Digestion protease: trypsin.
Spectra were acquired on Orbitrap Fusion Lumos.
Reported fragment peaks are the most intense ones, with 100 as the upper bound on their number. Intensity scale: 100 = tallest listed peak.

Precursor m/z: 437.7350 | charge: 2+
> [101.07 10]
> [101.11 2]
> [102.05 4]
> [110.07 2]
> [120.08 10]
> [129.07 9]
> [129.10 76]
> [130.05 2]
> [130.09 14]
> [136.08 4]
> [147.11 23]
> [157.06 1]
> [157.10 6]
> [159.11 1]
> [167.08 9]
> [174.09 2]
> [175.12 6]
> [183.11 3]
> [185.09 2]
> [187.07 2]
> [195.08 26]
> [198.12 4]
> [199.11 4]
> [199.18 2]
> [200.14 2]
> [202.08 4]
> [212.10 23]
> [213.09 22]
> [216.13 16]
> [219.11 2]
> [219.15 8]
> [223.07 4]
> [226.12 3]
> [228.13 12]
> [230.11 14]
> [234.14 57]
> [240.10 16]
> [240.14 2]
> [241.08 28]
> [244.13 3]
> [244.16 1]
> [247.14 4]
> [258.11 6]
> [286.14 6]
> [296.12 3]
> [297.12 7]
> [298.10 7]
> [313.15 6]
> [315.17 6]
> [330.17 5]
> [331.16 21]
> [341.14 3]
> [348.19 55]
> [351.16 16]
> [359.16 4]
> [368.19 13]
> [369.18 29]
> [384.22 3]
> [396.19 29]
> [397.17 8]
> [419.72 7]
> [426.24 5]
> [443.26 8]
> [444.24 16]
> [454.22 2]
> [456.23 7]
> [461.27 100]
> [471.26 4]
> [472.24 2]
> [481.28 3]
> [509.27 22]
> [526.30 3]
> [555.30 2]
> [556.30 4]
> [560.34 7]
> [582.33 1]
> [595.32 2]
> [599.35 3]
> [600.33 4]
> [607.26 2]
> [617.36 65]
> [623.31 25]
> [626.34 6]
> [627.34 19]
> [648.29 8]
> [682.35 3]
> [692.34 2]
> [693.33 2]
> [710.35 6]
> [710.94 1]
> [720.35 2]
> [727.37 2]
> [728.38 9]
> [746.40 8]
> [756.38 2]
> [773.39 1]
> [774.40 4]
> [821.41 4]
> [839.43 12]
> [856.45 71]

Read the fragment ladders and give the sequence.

Precursor neutral mass is 873.455 Da (m/z 437.7350, charge state 2+).

In the y series, reading runs from the C-terminus and begins at water plus a proton (19.018):
y1 147.11: +128.09 = K
y2 234.14: +87.03 = S
y3 348.19: +114.05 = N
y4 461.27: +113.08 = L/I
y5 560.34: +99.07 = V
y6 617.36: +57.02 = G
y7 746.40: +129.04 = E
From: last y ion; to: whole peptide (MH+); difference: 128.06 = Q

The peptide assignment is QEGVLNSK, for which the calculated mass is 873.456 Da. The steps do not tell L from I, so the letters chosen there are not shown by the ladders.

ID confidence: 0.99
Interpreted peaks: 101.07 a1, 101.11 Imm-K, 102.05 Imm-E, 129.10 y1-H2O, 130.09 y1-NH3, 147.11 y1, 157.10 int GV, 174.09 int NS-CO, 187.07 int EG, 200.14 int LN-CO, 202.08 int NS, 216.13 y2-H2O, 228.13 int LN, 230.11 a2, 234.14 y2, 240.10 b2-H2O, 241.08 b2-NH3, 258.11 b2, 286.14 int EGV, 297.12 b3-H2O, 298.10 b3-NH3, 315.17 int LNS, 330.17 y3-H2O, 331.16 y3-NH3, 348.19 y3, 384.22 int GVLN, 396.19 b4-H2O, 397.17 b4-NH3, 443.26 y4-H2O, 444.24 y4-NH3, 461.27 y4, 509.27 b5-H2O, 560.34 y5, 599.35 y6-H2O, 600.33 y6-NH3, 617.36 y6, 623.31 b6-H2O, 710.35 b7-H2O, 746.40 y7